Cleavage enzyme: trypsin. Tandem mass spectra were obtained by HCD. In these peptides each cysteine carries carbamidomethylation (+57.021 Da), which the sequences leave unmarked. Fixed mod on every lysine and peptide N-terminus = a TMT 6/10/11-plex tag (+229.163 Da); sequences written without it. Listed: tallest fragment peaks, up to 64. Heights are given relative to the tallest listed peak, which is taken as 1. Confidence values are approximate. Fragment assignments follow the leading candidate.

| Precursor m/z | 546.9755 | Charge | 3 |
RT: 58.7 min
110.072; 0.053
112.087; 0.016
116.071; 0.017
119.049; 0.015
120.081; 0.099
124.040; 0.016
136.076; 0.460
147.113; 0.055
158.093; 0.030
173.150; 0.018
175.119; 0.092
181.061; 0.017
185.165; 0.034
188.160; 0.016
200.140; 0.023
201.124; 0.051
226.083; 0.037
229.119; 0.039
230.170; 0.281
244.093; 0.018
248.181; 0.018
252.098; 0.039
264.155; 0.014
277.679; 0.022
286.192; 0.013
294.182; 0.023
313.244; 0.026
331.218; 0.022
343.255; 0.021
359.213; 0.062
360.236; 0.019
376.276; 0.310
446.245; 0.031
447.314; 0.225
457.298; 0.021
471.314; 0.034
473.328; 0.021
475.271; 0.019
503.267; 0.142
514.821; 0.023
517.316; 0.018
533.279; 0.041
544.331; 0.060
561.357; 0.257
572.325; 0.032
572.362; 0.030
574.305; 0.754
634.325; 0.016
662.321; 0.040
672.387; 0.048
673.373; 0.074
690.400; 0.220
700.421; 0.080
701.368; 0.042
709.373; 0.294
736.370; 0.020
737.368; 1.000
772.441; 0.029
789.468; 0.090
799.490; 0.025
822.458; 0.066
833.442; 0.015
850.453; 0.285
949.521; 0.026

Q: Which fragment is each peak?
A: 737.37 = b5 | 574.31 = b4 | 136.08 = imm Y | 376.28 = y1 | 709.37 = a5 | 850.45 = b6 | 230.17 = cleaved tag | 561.36 = y3 | 447.31 = y2 | 690.40 = y4 | 503.27 = b3 | 789.47 = y5 | 673.37 = y4-NH3 | 822.46 = a6 | 359.21 = b1 | 544.33 = y3-NH3 | 201.12 = internal VE-CO | 672.39 = y4-H2O | 229.12 = internal VE | 226.08 = internal EN-H2O | 446.25 = b2 | 772.44 = y5-NH3 | 949.52 = b7 | 331.22 = a1 | 475.27 = a3 | 244.09 = internal EN

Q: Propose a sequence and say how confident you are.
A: ESGAYIVENAK
Estimated probability: 99%

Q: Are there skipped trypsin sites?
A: It has none.

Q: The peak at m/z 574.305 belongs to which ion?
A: The ion b4 gives the peak at m/z 574.305; it corresponds to the first 4 residues (ESGA), charge 1+.

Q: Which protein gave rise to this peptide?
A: Queuosine 5'-phosphate N-glycosylase/hydrolase (Dmel\CG9752, Q9W2I2), residues 10 to 20.